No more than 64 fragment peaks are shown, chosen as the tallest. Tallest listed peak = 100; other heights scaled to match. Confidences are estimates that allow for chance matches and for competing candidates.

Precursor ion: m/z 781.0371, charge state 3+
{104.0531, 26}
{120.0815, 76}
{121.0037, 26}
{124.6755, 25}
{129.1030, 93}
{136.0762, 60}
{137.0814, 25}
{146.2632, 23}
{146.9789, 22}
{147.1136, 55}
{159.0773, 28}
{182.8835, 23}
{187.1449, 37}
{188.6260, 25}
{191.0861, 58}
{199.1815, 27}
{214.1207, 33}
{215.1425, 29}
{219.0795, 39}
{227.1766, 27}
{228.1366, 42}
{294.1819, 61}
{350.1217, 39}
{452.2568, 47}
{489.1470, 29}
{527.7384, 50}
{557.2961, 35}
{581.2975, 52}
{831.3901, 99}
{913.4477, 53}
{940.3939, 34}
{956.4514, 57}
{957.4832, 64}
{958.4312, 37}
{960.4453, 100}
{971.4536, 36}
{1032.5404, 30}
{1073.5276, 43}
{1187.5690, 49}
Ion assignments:
104.0531: M immonium
120.0815: F immonium
129.1030: y(1)-H2O
136.0762: Y immonium
147.1136: y(1)
159.0773: internal SA
191.0861: a(2)
219.0795: b(2)
228.1366: internal IN
294.1819: y(2)
350.1217: b(3)
452.2568: y(4)
581.2975: y(5)
831.3901: y(7)
940.3939: b(8)
960.4453: y(8)
1073.5276: y(9)
1187.5690: y(10)
Top candidate: M(ox)AMFDKEATINLESYESAFK
Estimated probability: 85%
Next best: something else 15%
Chemical formula: C103H157N23O35S2 | Error: +10.3 ppm | Explained intensity: 58% | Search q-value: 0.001 | Species: Saccharomyces cerevisiae | Observed mass: 2340.089 Da

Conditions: Source species: Saccharomyces cerevisiae. Conditions of this sample: material: mitochondria; genotype: wild type; method: Orbitrap Exploris 480, DDA positive mode. Proteins were digested with trypsin. Fragment ions were generated by HCD.